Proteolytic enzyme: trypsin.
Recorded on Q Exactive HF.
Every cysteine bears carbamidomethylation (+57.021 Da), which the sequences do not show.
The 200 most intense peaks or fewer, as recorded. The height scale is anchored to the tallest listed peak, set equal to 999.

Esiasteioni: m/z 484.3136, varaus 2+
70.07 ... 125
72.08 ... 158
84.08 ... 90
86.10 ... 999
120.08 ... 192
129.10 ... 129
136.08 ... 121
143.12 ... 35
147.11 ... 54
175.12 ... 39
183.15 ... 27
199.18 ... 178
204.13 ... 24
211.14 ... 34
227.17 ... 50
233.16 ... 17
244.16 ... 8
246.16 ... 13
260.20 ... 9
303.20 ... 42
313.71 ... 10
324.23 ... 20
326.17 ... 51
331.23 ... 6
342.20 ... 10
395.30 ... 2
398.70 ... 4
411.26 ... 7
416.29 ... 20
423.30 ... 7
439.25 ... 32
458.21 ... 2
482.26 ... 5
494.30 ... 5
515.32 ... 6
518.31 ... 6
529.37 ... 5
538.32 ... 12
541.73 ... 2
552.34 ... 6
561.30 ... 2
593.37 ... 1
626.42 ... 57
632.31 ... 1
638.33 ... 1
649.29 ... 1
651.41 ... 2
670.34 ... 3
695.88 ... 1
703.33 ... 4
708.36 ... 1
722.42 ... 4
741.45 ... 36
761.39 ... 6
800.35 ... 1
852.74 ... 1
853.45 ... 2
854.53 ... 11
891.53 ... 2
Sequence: ILDPLIVGK (0.99)
Modified residues: none; Molecular formula: C46H82N10O12; Calculated mass: 966.6114 Da; Mass error: +1.3 ppm; Matched intensity: 81%; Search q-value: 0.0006; Measured neutral mass: 966.613 Da; Order taken from the database: none
Identified fragments:
147.11	y1
204.13	y2
303.20	y3
416.29	y4
529.37	y5
626.42	y6
313.71	y6++
741.45	y7
854.53	y8
227.17	b2
342.20	b3
439.25	b4
552.34	b5
129.10	y1-H2O
199.18	a2
411.26	a4
183.15	internal-PL-CO
211.14	internal-PL
324.23	internal-PLI
326.17	internal-LDP
423.30	internal-PLIV
70.07	imm. P
72.08	imm. V
84.08	imm. K-NH3
86.10	imm. L/I